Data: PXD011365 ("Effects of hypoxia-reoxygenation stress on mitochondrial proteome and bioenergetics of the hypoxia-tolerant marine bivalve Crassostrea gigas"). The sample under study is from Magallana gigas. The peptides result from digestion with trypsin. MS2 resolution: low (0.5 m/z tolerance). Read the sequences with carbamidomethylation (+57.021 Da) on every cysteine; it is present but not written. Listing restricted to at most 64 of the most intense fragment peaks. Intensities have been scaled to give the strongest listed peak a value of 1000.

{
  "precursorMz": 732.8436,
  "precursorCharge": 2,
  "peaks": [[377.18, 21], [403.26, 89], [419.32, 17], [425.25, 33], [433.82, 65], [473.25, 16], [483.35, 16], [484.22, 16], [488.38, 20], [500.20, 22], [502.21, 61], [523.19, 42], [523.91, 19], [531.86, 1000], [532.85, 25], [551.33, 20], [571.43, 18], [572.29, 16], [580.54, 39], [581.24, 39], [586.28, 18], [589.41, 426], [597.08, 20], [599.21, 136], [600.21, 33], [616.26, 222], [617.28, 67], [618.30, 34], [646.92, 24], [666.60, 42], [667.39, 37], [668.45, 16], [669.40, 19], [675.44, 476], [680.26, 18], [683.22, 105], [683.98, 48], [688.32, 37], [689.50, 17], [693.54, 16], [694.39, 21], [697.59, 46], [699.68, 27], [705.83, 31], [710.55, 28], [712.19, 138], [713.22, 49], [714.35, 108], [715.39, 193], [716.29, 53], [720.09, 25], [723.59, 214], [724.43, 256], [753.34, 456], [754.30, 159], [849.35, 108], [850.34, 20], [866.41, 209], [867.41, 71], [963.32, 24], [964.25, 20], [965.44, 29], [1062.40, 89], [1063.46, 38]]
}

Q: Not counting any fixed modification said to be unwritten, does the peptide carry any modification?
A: Modifications to report: none.

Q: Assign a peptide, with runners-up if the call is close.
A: DGDDPVIHNVNNR
P(correct): 0.99

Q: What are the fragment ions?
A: [(403.26, "y3 +NNR"), (502.21, "y4 +V"), (616.26, "y5 +N"), (753.34, "y6 +H"), (377.18, "y6^2+"), (866.41, "y7 +I"), (433.82, "y7^2+"), (965.44, "y8 +V"), (589.41, "y10^2+ +DP"), (646.92, "y11^2+ +D"), (675.44, "y12^2+ +G"), (500.20, "b5"), (599.21, "b6 +V"), (712.19, "b7 +I"), (849.35, "b8 +H"), (963.32, "b9 +N"), (1062.40, "b10 +V"), (581.24, "b6-H2O"), (694.39, "b7-H2O"), (531.86, "y9^2+ or b10^2+"), (723.59, "prec-H2O^2+"), (600.21, "b6 isotope"), (617.28, "y5 isotope"), (713.22, "b7 isotope"), (754.30, "y6 isotope"), (850.34, "b8 isotope"), (867.41, "y7 isotope"), (1063.46, "b10 isotope")]

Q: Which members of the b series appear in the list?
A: b5, b6, b7, b8, b9 and b10.

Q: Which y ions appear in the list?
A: y3, y4, y5, y6, y7, y8, y10, y11 and y12.